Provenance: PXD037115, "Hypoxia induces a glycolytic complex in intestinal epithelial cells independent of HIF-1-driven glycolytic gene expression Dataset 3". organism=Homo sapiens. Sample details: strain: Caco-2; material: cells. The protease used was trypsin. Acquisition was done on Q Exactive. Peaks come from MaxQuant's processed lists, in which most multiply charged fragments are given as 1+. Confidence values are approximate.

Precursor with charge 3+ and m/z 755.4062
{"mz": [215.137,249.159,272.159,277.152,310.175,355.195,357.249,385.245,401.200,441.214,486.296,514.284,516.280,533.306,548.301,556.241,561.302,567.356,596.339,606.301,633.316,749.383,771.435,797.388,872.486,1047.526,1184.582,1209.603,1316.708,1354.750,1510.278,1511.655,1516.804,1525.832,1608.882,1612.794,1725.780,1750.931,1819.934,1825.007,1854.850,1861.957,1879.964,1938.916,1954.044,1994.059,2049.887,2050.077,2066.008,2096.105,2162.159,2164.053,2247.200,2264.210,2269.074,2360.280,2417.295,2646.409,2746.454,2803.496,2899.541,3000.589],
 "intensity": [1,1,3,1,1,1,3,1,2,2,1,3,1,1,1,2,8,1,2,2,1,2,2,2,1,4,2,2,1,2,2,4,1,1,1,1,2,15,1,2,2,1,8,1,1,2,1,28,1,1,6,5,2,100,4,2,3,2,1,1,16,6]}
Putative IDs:
1) TLGIEPEKLVHHILQDMYK, high
Chemical formula: C103H166N26O29S | Share of listed intensity explained: 63% | Cleavages seen: 11 of 18 | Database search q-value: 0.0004 | Species: Homo sapiens | Residues the ladder does not order: T1-L2, P6-V10, L14-Q15, Y18-K19
Explained peaks:
  215.14 b2
  272.16 b3
  310.18 y2
  355.20 internal-PEK
  357.25 a4
  385.25 b4
  441.21 y3
  514.28 b5
  556.24 y4
  797.39 y6
  1047.53 y8
  1184.58 y9
  1354.75 b12
  1750.93 y14
  1861.96 y15-H2O
  1879.96 y15
  2050.08 y17
  2264.21 precursor